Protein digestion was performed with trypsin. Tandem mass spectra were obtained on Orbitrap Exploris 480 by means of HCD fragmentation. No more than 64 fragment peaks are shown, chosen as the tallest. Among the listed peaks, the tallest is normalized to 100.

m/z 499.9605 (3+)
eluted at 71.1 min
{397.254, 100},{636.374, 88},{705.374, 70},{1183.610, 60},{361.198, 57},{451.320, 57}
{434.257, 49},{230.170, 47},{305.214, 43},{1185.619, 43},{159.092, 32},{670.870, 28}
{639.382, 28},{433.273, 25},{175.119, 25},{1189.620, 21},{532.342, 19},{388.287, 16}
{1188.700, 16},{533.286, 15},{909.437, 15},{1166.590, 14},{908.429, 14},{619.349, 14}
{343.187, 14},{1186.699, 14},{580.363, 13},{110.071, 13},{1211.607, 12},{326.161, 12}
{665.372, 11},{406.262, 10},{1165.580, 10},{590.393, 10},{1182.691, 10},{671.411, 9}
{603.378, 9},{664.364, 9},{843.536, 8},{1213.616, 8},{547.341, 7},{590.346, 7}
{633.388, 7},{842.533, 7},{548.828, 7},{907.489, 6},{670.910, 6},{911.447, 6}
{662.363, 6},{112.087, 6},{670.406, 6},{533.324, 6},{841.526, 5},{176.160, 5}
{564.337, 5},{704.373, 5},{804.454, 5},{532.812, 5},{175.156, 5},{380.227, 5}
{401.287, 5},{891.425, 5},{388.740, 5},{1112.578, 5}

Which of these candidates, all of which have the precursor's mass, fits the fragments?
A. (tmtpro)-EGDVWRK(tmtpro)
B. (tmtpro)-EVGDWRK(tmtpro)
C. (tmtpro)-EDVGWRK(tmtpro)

Best fit: B
Match counts for b and y ions: 5 for A, 7 for B and 5 for C.

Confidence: strong, 95%
What each peak is: Imm-R-NH3 at 112.087; Imm-W at 159.092; whole tag at 305.214; y3-NH3++ at 388.740; y3++ at 397.254; a1 at 406.262; b1 at 434.257; y1 at 451.320; y6++ at 532.812; b2 at 533.324; b3 at 590.346; y2-NH3 at 590.393; b4 at 705.374